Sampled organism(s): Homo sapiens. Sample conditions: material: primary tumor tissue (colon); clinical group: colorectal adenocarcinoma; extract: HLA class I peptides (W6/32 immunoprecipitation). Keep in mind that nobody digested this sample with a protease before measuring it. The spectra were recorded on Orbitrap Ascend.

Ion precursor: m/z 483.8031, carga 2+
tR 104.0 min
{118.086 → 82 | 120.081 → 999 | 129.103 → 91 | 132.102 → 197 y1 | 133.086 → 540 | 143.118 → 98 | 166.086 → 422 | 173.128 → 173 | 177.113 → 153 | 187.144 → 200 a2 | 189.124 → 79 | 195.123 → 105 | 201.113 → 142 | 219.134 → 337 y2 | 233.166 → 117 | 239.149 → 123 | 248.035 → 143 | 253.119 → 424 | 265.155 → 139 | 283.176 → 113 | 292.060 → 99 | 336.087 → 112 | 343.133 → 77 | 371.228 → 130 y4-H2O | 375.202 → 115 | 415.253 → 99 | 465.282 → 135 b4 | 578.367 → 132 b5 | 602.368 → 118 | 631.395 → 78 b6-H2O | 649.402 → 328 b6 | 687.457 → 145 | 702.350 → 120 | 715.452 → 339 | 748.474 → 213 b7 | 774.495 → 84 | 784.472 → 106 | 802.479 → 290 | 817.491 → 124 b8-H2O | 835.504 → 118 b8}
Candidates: {"TLLHLAVSL": "secure"}
Molecular formula: C45H79N11O12
Calculated mass: 965.5910 Da
Explained intensity: 26%
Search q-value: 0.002
Taxon: Homo sapiens
Precursor neutral mass: 965.592 Da